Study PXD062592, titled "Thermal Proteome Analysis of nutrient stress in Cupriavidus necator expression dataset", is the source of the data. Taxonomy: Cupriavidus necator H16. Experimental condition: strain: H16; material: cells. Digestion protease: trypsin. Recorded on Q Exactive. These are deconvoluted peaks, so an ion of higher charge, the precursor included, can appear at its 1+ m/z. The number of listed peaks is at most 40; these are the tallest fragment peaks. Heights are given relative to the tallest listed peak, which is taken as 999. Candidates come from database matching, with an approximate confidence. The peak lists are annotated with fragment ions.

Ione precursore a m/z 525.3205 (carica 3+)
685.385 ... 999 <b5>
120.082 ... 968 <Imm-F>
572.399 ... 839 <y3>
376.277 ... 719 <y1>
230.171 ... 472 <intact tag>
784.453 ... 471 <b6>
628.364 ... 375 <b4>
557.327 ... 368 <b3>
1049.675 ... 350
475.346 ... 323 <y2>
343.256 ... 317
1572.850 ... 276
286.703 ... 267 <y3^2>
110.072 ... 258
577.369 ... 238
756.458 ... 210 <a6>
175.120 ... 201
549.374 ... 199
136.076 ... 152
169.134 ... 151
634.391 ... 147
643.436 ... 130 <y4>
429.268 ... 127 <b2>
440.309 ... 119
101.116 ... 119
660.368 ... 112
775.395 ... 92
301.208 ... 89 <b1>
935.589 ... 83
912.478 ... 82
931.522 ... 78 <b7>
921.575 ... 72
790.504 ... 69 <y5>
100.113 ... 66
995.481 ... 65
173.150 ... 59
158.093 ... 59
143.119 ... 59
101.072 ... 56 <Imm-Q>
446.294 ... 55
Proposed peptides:
#1 [TMT6plex]-AQQAGVFAPVK[TMT6plex] (0.99)
Modifications: a TMT 6/10/11-plex tag on the N-terminus and a TMT 6/10/11-plex tag on K11
Formula: C67[13C]8H122N16[15N]2O18
Error: +0.2 ppm
Matched intensity: 66%
Protein match: ABC-type transporter, periplasmic component: FeTfamily (H16_A0759, Q0KDL4)
Location: 94-104
Measured neutral mass: 1572.940 Da
Stretches of unproven order: none